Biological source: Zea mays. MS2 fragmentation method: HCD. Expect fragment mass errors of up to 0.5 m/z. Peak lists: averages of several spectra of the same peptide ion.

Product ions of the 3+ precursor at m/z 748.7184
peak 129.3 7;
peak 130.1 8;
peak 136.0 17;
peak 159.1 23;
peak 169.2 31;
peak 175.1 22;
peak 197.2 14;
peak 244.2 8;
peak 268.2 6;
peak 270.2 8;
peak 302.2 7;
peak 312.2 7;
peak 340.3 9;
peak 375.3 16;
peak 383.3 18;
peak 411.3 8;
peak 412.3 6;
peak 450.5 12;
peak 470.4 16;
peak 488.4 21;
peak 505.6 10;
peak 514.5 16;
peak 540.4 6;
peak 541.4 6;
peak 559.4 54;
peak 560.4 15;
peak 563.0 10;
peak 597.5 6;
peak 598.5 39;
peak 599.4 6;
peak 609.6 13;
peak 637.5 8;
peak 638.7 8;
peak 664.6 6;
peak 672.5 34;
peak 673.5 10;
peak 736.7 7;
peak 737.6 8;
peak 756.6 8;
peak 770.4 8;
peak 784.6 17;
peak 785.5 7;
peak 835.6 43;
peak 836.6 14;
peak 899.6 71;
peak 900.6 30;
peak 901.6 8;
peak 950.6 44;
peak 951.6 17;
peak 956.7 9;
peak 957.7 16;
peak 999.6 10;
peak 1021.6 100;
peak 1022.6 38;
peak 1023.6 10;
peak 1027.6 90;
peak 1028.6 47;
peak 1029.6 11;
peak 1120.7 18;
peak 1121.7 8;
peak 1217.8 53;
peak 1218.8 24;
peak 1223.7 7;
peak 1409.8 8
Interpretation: LRAEQWDQPVADYIALAER (confidence 99%)
PTMs: none
Molecular formula: C100H154N28O31
Monoisotopic mass: 2243.1335 Da
Share of listed intensity explained: 78%
Cleavages seen: 15 of 18
Fragment assignments: y1 at 175.1, y3 at 375.3, y4 at 488.4, y5 at 559.4, y6 at 672.5, y7 at 835.6, y8 at 950.6, y9 at 1021.6, y10 at 1120.7, y11 at 1217.8, y11^2 at 609.6, b2 at 270.2, b4 at 470.4, b5 at 598.5, b6 at 784.6, b7 at 899.6, b7^2 at 450.5, b8 at 1027.6, b8^2 at 514.5, b9^2 at 563.0, b10 at 1223.7, b12 at 1409.8, y5-H2O at 541.4, y12-H2O^2 at 664.6, a6 at 756.6, a8 at 999.6, immonium W at 159.1, y5 isotope at 560.4, b5 isotope at 599.4, b6 isotope at 785.5, y7 isotope at 836.6, b7 isotope at 900.6, y8 isotope at 951.6, y9 isotope at 1022.6, b8 isotope at 1028.6, y10 isotope at 1121.7, y11 isotope at 1218.8